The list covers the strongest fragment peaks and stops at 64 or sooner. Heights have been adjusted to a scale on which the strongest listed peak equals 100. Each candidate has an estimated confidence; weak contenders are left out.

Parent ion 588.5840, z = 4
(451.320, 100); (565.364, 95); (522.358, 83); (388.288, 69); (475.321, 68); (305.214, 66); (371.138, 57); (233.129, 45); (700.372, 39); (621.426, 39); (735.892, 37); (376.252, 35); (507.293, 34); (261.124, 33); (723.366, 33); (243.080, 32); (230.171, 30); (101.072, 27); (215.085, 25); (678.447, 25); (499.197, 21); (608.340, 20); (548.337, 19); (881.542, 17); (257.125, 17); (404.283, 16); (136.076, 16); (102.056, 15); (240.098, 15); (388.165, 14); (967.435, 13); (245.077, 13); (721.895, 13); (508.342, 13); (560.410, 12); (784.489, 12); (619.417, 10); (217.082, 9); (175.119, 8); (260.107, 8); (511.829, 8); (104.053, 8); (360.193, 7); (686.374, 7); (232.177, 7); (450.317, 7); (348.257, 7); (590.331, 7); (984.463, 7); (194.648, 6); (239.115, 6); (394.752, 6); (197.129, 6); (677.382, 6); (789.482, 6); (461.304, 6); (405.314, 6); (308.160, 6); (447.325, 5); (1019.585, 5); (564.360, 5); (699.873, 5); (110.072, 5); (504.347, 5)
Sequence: (tmtpro)-AMTDEDK(tmtpro)APYVAK(tmtpro)
Certainty: 99%
Mods: a TMTpro tag on the N-terminus, a TMTpro tag on K7 and a TMTpro tag on K13
Chemical formula: C86[13C]21H174N18[15N]6O31S
From protein: High mobility group B protein 4 (HMGB4, Q42344)
Taxon: Arabidopsis thaliana
Residues the ladder does not order: E5-D6
Peaks accounted for:
451.32  y1
522.36  y2
621.43  y3
784.49  y4
881.54  y5
376.25  b1
507.29  b2
608.34  b3
723.37  b4
967.44  b6
700.37  b7^2
735.89  b8^2
504.35  y2-18
590.33  b3-18
348.26  a1
360.19  PYV internal
677.38  EDK(tmtpro) internal
102.06  immonium E
104.05  immonium M
136.08  immonium Y
305.21  cleaved tag

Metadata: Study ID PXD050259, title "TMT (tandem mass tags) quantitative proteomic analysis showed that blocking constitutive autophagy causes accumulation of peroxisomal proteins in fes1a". Source species: Arabidopsis thaliana. Experimental condition: material: seedlings; medium: MS solid medium. Protease used: trypsin. Setup: Q Exactive HF, HCD.